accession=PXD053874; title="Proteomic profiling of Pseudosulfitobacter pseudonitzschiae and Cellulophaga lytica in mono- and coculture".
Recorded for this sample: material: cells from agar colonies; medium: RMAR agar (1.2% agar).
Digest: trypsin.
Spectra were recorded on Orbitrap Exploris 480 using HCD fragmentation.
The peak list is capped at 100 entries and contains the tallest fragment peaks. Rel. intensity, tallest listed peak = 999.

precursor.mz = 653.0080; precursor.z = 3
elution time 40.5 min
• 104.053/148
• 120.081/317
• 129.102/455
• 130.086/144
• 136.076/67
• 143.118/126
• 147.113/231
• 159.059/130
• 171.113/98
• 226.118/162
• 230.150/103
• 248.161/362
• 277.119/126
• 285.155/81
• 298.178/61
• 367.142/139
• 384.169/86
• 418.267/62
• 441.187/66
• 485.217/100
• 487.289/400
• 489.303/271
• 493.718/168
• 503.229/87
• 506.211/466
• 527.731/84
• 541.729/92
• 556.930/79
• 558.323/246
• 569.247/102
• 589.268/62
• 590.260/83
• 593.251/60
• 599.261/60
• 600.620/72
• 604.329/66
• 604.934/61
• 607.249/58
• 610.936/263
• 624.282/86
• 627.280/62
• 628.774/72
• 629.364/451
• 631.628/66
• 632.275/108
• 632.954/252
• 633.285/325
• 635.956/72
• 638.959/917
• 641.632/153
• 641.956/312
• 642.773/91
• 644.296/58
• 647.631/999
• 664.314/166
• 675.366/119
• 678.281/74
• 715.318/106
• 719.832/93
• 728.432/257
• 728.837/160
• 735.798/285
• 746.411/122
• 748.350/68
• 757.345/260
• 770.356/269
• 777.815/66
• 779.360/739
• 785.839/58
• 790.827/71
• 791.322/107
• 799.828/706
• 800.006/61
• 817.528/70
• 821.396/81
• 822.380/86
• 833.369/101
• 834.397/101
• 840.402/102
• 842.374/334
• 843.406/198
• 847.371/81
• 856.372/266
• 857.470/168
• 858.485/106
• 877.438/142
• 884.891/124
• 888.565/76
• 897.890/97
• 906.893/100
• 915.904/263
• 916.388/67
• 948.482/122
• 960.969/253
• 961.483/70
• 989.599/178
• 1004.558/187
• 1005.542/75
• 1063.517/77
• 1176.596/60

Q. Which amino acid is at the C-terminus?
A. K = lysine.

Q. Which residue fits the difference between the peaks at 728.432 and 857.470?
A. Taking the difference yields 129.038, in agreement with glutamate (E), residue mass 129.043.

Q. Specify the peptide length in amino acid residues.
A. Peptide length = 19 residues.

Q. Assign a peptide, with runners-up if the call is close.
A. GLNYYTGAIFEVAAPSGVK
Confidence in the match: very high, 99%

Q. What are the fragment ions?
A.
m/z 147.113: y1
m/z 487.289: y5
m/z 558.323: y6
m/z 629.364: y7
m/z 728.432: y8
m/z 857.470: y9
m/z 1004.558: y10
m/z 171.113: b2
m/z 285.155: b3
m/z 840.402: b8
m/z 129.102: y1-H2O
m/z 130.086: y1-NH3
m/z 822.380: b8-H2O
m/z 143.118: a2
m/z 120.081: imm(F)
m/z 136.076: imm(Y)

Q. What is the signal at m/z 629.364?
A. What appears at m/z 629.364 is y7, namely the last 7 residues (AAPSGVK), charge 1+.